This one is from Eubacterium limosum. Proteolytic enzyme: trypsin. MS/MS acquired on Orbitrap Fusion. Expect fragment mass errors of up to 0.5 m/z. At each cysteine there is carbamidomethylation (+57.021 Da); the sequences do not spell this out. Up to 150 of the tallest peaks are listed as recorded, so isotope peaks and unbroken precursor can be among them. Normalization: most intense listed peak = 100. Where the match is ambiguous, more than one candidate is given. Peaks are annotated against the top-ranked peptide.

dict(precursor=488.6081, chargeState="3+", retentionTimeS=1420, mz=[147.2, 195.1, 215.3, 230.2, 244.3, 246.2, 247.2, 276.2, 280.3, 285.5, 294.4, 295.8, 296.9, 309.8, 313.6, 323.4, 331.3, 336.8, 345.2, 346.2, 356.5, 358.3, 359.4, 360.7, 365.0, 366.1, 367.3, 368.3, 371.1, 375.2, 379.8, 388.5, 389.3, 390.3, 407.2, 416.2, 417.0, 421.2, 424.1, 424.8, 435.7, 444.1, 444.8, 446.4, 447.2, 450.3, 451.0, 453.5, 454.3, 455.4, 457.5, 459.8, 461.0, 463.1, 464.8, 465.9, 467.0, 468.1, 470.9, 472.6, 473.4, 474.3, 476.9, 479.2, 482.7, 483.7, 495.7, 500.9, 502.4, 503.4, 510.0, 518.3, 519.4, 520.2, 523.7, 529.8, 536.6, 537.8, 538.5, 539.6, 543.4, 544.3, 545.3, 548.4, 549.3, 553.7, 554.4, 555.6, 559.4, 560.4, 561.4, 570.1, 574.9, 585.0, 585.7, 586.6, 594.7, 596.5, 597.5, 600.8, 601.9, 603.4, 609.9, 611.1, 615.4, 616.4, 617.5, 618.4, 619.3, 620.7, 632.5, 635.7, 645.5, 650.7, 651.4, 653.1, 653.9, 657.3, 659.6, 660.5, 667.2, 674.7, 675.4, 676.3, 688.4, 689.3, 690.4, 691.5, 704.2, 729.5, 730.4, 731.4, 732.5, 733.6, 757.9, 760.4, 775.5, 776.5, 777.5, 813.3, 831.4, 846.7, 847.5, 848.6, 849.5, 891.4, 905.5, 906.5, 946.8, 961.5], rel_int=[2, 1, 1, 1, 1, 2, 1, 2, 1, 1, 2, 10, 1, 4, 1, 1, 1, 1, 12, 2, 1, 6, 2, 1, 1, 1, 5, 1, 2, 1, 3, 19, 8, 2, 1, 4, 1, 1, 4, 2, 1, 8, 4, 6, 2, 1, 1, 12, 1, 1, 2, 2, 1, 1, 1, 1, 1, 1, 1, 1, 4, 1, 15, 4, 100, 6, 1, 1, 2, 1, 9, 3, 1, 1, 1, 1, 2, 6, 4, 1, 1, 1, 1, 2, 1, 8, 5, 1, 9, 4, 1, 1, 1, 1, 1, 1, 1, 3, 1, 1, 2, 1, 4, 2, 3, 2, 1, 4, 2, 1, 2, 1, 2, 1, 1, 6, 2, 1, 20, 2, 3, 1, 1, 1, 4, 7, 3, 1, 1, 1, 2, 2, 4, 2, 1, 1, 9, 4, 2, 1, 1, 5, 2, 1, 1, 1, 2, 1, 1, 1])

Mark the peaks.
y4+ (446.4), y5+ +I (559.4), y6+ +E (688.4), y7+ +S (775.5), y7++ (388.5), y8+ +A (846.7), b3+ +KTQ (358.3), b5+ +PY (618.4), b5++ (309.8), b6+ +A (689.3), b8++ +SE (453.5), b9++ +I (510.0), b11++ +SL (609.9), b6++ or y6++ (345.2), b12++ or y12-H2O++ (659.6), parent-H2O+++ (482.7), b3+ isotope (359.4), y4+ isotope (447.2), y5+ isotope (560.4), b5+ isotope (619.3), b6+ isotope (690.4), y8+ isotope (847.5)

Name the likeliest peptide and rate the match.
KTQPYASEISLVK [0.99]